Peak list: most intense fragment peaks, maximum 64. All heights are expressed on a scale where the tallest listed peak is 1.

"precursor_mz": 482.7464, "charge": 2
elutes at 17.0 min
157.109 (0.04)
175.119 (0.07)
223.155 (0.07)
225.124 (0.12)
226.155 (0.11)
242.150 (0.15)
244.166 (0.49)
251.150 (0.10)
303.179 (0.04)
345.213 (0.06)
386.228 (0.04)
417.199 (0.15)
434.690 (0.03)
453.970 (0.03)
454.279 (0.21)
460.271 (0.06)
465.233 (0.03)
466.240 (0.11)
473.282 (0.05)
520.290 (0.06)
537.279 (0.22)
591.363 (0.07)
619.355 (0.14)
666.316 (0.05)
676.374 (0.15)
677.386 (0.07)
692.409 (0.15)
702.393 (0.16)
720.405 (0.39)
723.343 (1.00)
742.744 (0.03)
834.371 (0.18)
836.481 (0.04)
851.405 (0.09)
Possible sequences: {"LQGEAYQR": "99%"}
Calculated monoisotopic mass: 963.4774 Da
Precursor mass error: +0.9 ppm
Share of listed intensity explained: 47%
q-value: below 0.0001
Neutral mass: 963.478 Da
Order not fixed by the main ion series: none
Explained peaks:
157.109 (0.04) <y_1-18>
175.119 (0.07) <y_1>
223.155 (0.07) <unknown>
225.124 (0.12) <b_2-17>
226.155 (0.11) <unknown>
242.150 (0.15) <b_2>
244.166 (0.49) <unknown>
251.150 (0.10) <unknown>
303.179 (0.04) <y_2>
345.213 (0.06) <unknown>
386.228 (0.04) <unknown>
417.199 (0.15) <y_7-18^2+>
434.690 (0.03) <unknown>
453.970 (0.03) <unknown>
454.279 (0.21) <unknown>
460.271 (0.06) <unknown>
465.233 (0.03) <unknown>
466.240 (0.11) <y_3>
473.282 (0.05) <unknown>
520.290 (0.06) <unknown>
537.279 (0.22) <y_4>
591.363 (0.07) <unknown>
619.355 (0.14) <unknown>
666.316 (0.05) <y_5>
676.374 (0.15) <unknown>
677.386 (0.07) <unknown>
692.409 (0.15) <unknown>
702.393 (0.16) <unknown>
720.405 (0.39) <unknown>
723.343 (1.00) <y_6>
742.744 (0.03) <unknown>
834.371 (0.18) <y_7-17>
836.481 (0.04) <unknown>
851.405 (0.09) <y_7>

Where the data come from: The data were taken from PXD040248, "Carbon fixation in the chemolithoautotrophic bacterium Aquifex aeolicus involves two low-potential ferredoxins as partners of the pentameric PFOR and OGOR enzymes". The sample is from Aquifex aeolicus. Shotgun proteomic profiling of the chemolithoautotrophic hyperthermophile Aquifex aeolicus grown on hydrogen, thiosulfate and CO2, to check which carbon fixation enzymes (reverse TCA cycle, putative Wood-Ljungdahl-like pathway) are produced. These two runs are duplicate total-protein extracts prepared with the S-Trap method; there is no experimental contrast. The sample: strain: VF5; material: cells; medium: SME mineral medium with thiosulfate under H2/CO2; time: late exponential phase; extract: total protein extract (5% SDS), S-Trap digestion. Proteolysis: trypsin. The measurements used Q Exactive as the mass spectrometer and HCD for fragmentation.